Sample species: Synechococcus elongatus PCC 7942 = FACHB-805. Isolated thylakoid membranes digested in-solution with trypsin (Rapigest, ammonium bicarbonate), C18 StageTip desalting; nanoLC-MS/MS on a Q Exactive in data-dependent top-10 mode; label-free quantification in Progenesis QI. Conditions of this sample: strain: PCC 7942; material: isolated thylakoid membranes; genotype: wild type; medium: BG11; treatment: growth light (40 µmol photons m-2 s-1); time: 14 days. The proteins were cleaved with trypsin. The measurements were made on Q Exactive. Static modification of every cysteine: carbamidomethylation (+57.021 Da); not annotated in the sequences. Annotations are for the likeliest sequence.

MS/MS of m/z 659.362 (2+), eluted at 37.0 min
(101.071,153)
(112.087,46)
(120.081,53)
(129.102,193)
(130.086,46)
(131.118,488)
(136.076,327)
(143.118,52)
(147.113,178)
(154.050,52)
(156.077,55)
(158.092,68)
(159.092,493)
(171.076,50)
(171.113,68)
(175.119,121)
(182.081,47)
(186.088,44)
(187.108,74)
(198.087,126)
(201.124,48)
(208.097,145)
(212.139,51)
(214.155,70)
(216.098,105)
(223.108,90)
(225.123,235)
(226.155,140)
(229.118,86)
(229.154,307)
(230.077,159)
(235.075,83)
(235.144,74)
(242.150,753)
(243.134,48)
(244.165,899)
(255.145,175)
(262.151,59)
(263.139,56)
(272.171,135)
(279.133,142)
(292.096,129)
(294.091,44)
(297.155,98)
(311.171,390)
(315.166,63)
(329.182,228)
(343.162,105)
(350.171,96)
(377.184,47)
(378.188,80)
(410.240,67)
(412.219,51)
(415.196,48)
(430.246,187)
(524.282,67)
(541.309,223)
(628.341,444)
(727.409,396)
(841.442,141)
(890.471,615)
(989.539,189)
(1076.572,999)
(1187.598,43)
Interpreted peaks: {"101.071": "imm(Q)", "112.087": "imm(R-NH3)", "136.076": "imm(Y)", "158.092": "y1-NH3", "175.119": "y1", "187.108": "int SV", "198.087": "int QS-H2O", "214.155": "a2", "216.098": "int QS", "225.123": "b2-NH3", "235.144": "int VY-CO", "242.150": "b2", "255.145": "y2-NH3", "263.139": "int VY", "272.171": "y2", "297.155": "int QSV-H2O", "311.171": "b3-H2O", "315.166": "int QSV", "329.182": "b3", "350.171": "int SVY", "410.240": "b4-H2O", "524.282": "y5-NH3", "541.309": "y5", "628.341": "y6", "727.409": "y7", "890.471": "y8", "989.539": "y9", "1076.572": "y10", "1187.598": "y11-NH3"}
Best hit: IQSVYVSPTAPR
Reliability: secure, 99%
Lower-ranked matches: none close
Modifications: none | Formula: C59H96N16O18 | Theoretical neutral mass: 1316.7089 Da | Protein: DUF2971 domain-containing protein (Synpcc7942_0761, Q31Q76) | Order not fixed by the main ion series: I1-Q2, P8-A10